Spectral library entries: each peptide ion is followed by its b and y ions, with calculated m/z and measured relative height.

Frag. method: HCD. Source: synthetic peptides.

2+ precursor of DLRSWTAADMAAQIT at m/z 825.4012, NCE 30
120.066;0.11 = y1
229.118;0.02 = b2
233.150;0.26 = y2
361.208;0.07 = y3
385.219;0.07 = b3
415.711;0.06 = b7++
432.245;0.02 = y4
451.230;0.07 = b8++
472.251;0.02 = b4
503.282;0.02 = y5
508.743;0.69 = b9++
574.264;0.52 = b10++
609.782;0.59 = b11++
645.301;0.16 = b12++
658.331;0.11 = b5
709.330;0.03 = b13++
759.378;0.12 = b6
765.872;0.15 = b14++
830.416;0.16 = b7
901.453;0.27 = b8
1016.480;1.00 = b9
1147.520;0.36 = b10
1218.557;0.41 = b11
1289.594;0.48 = b12
1417.653;0.53 = b13

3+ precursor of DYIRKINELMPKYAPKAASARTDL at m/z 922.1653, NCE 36
279.098;0.11 = b2
452.256;0.01 = b7++
466.762;0.05 = y9++
504.278;0.03 = y4
515.288;0.23 = y10++
516.777;0.07 = b8++
548.283;0.08 = b4
550.807;0.12 = y11++
573.319;0.09 = b9++
575.315;0.04 = y5
632.338;0.08 = y12++
638.840;0.07 = b10++
662.347;0.09 = y6
676.378;0.05 = b5
687.366;0.04 = b11++
696.386;0.05 = y13++
733.384;0.19 = y7
744.912;0.34 = y14++
751.413;0.05 = b12++
789.462;0.04 = b6
804.421;0.35 = y8
810.432;0.05 = y15++
832.945;0.18 = b13++
866.974;0.01 = y16++
868.464;0.24 = b14++
903.505;0.04 = b7
932.516;0.14 = y9
988.517;0.05 = y18++
1029.569;1.00 = y10
1032.547;0.14 = b8
1100.606;0.39 = y11
1145.631;0.12 = b9
1263.669;0.23 = y12
1276.672;0.36 = b10
1391.764;0.05 = y13
1488.817;0.05 = y14

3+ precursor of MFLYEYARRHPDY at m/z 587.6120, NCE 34
182.081;0.03 = y1
279.116;0.22 = b2
297.108;0.03 = y2
392.200;0.02 = b3
394.161;0.14 = y3
457.733;0.04 = y7++
539.265;0.11 = y8++
603.786;0.20 = y9++
685.318;0.46 = y10++
687.321;0.02 = y5
741.860;1.00 = y11++
815.394;0.61 = y12++

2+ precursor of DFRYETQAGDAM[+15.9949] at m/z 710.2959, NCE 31
166.053;1.00 = y1
237.090;0.58 = y2
263.103;0.06 = b2
352.117;0.08 = y3
409.139;0.13 = y4
419.204;0.10 = b3
470.712;0.04 = b7++
480.176;0.15 = y5
506.230;0.04 = b8++
582.267;0.04 = b4
592.254;0.03 = b10++
608.234;0.02 = y6
709.282;0.02 = y7
711.310;0.46 = b5
812.357;0.10 = b6
940.416;0.26 = b7
1011.453;0.23 = b8
1068.474;0.16 = b9
1183.501;0.49 = b10
1254.539;0.21 = b11

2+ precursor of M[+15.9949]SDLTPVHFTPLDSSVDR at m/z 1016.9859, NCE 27
175.119;0.15 = y1
235.075;0.10 = b2
350.102;0.15 = b3
463.186;0.10 = b4
563.278;0.43 = y5
564.233;0.14 = b5
637.312;0.17 = y11++
735.373;0.52 = y13++
785.897;0.34 = y14++
842.439;0.21 = y15++
888.442;0.37 = y8
897.413;0.12 = b8
899.952;0.10 = y16++
989.490;0.39 = y9
1044.482;0.14 = b9
1136.558;0.40 = y10
1145.530;0.10 = b10
1273.617;0.46 = y11
1469.738;1.00 = y13
1470.693;0.18 = b13
1570.786;0.07 = y14

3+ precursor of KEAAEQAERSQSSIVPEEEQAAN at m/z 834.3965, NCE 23
133.061;0.03 = y1
204.098;0.02 = y2
275.135;0.02 = y3
701.831;0.03 = b13++
758.374;0.15 = b14++
807.908;1.00 = b15++
856.434;0.01 = b16++
887.374;0.12 = y8
920.955;0.06 = b17++
985.477;0.09 = b18++
986.443;0.03 = y9
1049.998;0.12 = b19++
1114.027;0.07 = b20++
1149.546;0.05 = b21++
1185.064;0.02 = b22++

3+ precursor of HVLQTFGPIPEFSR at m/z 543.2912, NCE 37
175.119;0.11 = y1
237.135;0.19 = b2
239.642;0.02 = b4++
262.151;0.03 = y2
290.166;0.02 = b5++
318.161;0.14 = y5++
350.219;0.09 = b3
363.700;0.01 = b6++
409.219;0.18 = y3
478.277;0.10 = b4
538.262;0.12 = y4
579.325;0.16 = b5
635.315;1.00 = y5
726.393;0.02 = b6
748.399;0.04 = y6
783.415;0.23 = b7
845.452;0.10 = y7
902.473;0.12 = y8

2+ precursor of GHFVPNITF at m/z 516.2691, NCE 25
166.086;0.53 = y1
195.088;0.10 = b2
267.134;0.81 = y2
326.664;0.08 = b6++
342.156;0.19 = b3
380.218;0.02 = y3
383.206;0.22 = b7++
433.730;0.44 = b8++
441.224;0.50 = b4
538.277;0.02 = b5
591.314;0.07 = y5
652.320;0.85 = b6
765.404;1.00 = b7
866.452;0.26 = b8

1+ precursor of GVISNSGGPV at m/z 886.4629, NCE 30
215.139;1.00 = y2
270.181;0.18 = b3
272.160;0.35 = y3
329.182;0.08 = y4
357.213;0.12 = b4
416.214;0.20 = y5
530.257;0.08 = y6
558.288;0.09 = b6
615.310;0.07 = b7
617.289;0.25 = y7
672.331;0.11 = b8
730.373;0.07 = y8

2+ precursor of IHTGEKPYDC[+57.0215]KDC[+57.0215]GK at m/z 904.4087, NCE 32
251.150;1.00 = b2
352.198;0.29 = b3
364.165;0.39 = y3
479.192;0.29 = y4
538.262;0.19 = b5
666.357;0.33 = b6
767.317;0.49 = y6
779.337;0.54 = y13++
802.845;0.13 = b13++
831.356;0.12 = b14++
847.867;0.40 = y14++
882.344;0.11 = y7
1041.500;0.19 = b9
1142.460;0.79 = y9
1270.555;0.16 = y10
1329.626;0.11 = b11
1444.653;0.15 = b12
1456.620;0.29 = y12
1557.667;0.30 = y13

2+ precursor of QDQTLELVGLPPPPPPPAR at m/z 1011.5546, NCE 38
175.119;0.04 = y1
244.093;0.07 = b2
372.151;0.05 = b3
440.262;0.03 = y4
473.199;0.03 = b4
537.314;0.10 = y5
586.283;0.02 = b5
634.367;0.12 = y6
715.326;0.02 = b6
731.420;0.28 = y7
828.473;0.17 = y8
925.525;1.00 = y9
1038.609;0.05 = y10
1095.631;0.23 = y11
1194.699;0.09 = y12
1307.783;0.03 = y13
1436.826;0.02 = y14

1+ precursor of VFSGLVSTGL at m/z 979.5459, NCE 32
189.123;0.06 = y2
247.144;0.14 = b2
290.171;0.12 = y3
334.176;0.07 = b3
391.198;0.19 = b4
504.282;1.00 = b5
603.350;0.20 = b6
690.382;0.06 = b7

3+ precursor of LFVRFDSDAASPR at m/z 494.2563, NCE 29
175.119;0.05 = y1
180.106;0.01 = y3++
215.624;0.01 = y4++
251.143;0.02 = y5++
258.668;0.01 = b4++
261.160;0.21 = b2
272.172;0.11 = y2
359.204;0.31 = y3
389.716;0.02 = b6++
430.241;0.44 = y4
490.745;0.07 = b8++
501.278;0.26 = y5
516.329;0.01 = b4
526.264;0.01 = b9++
561.270;0.10 = y10++
561.783;0.04 = b10++
605.299;0.02 = b11++
610.805;1.00 = y11++
616.305;0.07 = y6
684.339;0.60 = y12++
703.337;0.05 = y7
778.425;0.03 = b6
865.457;0.02 = b7
965.432;0.01 = y9
980.484;0.11 = b8
1051.521;0.03 = b9

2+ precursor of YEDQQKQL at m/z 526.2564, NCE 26
132.102;0.18 = y1
260.160;0.13 = y2
293.113;0.76 = b2
380.203;0.02 = y6++
388.255;0.17 = y3
396.680;0.04 = b6++
408.140;0.16 = b3
444.725;0.01 = y7++
460.709;0.34 = b7++
516.314;0.12 = y4
536.199;0.10 = b4
644.373;0.11 = y5
664.257;0.21 = b5
759.400;1.00 = y6
792.352;0.29 = b6
888.442;0.27 = y7
920.411;0.28 = b7